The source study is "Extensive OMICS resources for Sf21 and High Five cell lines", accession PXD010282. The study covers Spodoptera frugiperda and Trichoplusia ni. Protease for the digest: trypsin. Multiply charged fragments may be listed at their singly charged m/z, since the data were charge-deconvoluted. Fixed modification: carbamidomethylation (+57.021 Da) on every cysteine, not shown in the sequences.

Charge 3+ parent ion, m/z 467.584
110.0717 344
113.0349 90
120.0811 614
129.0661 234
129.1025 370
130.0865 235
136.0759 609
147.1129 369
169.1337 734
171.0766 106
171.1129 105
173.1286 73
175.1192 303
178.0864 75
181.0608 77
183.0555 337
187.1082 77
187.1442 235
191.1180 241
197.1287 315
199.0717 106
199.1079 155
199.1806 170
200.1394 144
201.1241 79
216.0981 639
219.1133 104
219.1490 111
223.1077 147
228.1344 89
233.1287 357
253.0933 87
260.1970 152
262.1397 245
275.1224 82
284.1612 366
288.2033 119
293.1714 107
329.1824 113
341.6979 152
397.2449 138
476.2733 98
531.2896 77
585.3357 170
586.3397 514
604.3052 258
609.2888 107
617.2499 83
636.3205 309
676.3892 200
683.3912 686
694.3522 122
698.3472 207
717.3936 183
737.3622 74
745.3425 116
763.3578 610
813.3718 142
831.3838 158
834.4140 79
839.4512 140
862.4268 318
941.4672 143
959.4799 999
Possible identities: {"TNLLPVTERDDK": "very high, 99%"}
PTMs: none | Share of listed intensity explained: 30% | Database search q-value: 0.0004 | Protein: Uncharacterized protein LOC118264761 (LOC118264761, A0A9R0CY82) | Protein's organism: Spodoptera frugiperda | Neutral mass: 1399.730 Da | Order taken from the database: T1-N2, T7-D10
Peak annotations: 147.1129 -> y1; 262.1397 -> y2; 763.3578 -> y6; 862.4268 -> y7; 959.4799 -> y8; 216.0981 -> b2; 329.1824 -> b3; 129.1025 -> y1-H2O; 130.0865 -> y1-NH3; 745.3425 -> y6-H2O; 941.4672 -> y8-H2O; 199.0717 -> b2-NH3; 698.3472 -> int(PVTERD)